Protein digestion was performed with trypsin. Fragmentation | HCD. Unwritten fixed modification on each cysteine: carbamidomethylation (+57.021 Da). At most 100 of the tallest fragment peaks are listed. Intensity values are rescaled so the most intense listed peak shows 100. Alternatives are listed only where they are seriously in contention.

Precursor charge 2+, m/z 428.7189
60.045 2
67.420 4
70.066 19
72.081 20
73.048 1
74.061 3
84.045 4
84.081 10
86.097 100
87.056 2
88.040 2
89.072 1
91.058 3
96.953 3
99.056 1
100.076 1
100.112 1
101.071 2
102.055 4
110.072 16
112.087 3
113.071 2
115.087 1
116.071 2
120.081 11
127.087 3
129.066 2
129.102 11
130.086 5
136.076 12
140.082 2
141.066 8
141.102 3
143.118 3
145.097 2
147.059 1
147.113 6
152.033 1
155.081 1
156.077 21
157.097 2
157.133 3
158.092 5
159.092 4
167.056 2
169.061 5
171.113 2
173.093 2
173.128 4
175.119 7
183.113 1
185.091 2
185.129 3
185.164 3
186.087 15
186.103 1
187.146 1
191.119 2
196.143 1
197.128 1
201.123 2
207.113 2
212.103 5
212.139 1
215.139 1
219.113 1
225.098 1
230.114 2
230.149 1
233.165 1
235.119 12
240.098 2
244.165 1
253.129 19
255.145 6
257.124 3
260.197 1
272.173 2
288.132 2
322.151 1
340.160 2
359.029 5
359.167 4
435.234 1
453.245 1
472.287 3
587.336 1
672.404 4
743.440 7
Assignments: y1 +H at 156.077; y2 +P at 253.129; y3 +S at 340.160; y4 +L at 453.245; b2 +AN at 186.087; b3 +A at 257.124; y2-H2O at 235.119; y3-H2O at 322.151; y4-H2O at 435.234; b2-NH3 at 169.061; b3-NH3 at 240.098; a2 at 158.092; internal-SP-CO at 157.097; internal-LS-CO at 173.128; internal-LS-H2O at 183.113; internal-SP at 185.091; internal-AF-CO at 191.119; internal-LS at 201.123; internal-AF at 219.113; immonium S at 60.045; immonium P at 70.066; immonium L/I at 86.097; immonium N at 87.056; immonium H at 110.072; immonium F at 120.081
Peptide call: ANAFLSPH
Reliability: 0.99
Calculated mass: 855.4239 Da
Share of listed intensity explained: 54%
Bond coverage: 6 of 7
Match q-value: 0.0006
Termini: one end was not made by the enzyme